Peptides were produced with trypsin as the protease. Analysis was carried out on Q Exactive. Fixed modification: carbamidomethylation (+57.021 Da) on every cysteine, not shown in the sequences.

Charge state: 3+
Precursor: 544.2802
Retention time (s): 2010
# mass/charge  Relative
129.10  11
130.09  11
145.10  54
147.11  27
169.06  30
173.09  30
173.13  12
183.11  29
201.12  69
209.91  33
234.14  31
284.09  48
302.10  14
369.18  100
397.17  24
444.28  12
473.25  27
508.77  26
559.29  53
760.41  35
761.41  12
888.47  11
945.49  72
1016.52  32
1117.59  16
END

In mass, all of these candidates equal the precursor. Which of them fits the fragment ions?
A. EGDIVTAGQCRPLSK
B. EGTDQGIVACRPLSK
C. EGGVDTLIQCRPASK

Candidate A, EGDIVTAGQCRPLSK. Matched b and y ion counts: 12 for A, 4 for B and 2 for C.

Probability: 99%
Annotation: 129.10 is y1-H2O+ | 130.09 is y1-NH3+ | 145.10 is internal TA-CO | 147.11 is y1+ | 169.06 is b2-H2O+ | 173.09 is internal TA | 173.13 is internal VT-CO | 183.11 is internal VT-H2O | 201.12 is internal VT | 234.14 is y2+ | 284.09 is b3-H2O+ | 302.10 is b3+ | 397.17 is b4-H2O+ | 444.28 is y4+ | 473.25 is y8++ | 508.77 is y9++ | 559.29 is y10++ | 760.41 is y6+ | 888.47 is y7+ | 945.49 is y8+ | 1016.52 is y9+ | 1117.59 is y10+